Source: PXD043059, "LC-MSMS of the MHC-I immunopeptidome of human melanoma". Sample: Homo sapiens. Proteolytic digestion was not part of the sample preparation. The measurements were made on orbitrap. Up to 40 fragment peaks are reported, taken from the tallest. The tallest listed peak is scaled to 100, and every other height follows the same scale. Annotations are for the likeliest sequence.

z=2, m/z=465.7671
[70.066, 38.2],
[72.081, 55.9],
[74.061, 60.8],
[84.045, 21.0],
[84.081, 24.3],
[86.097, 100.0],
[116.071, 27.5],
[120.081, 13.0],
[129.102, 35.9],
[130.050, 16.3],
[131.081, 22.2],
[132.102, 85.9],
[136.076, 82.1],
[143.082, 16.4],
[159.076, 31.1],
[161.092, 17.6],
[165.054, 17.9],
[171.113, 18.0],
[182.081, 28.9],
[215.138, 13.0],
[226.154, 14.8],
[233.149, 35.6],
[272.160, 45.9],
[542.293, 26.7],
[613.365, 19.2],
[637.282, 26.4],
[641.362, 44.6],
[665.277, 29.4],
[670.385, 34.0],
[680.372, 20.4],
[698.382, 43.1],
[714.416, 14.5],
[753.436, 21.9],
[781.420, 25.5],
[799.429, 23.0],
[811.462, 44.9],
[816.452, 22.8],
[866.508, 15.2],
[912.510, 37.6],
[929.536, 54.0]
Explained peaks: 86.097 (imm(L/I)), 132.102 (y1), 74.061 (a1), 72.081 (imm(V)), 272.160 (y3-H2O), 811.462 (y8-H2O), 641.362 (b6), 698.382 (b7), 70.066 (imm(P)), 233.149 (y2), 670.385 (a7), 159.076 (internal GT), 542.293 (b5), 781.420 (b8-H2O), 84.081 (imm(K-NH3)), 799.429 (b8), 131.081 (internal GT-CO), 84.045 (imm(Q-NH3)), 680.372 (b7-H2O), 613.365 (a6), 171.113 (a2), 226.154 (internal PK), 714.416 (y7-H2O), 215.138 (y2-H2O)
Hits: {"TPKSQVGTL": "low, 55%", "KVQADVGTI": "low, 40%"}
The evidence is split between these peptides.
Neutral mass: 929.520 Da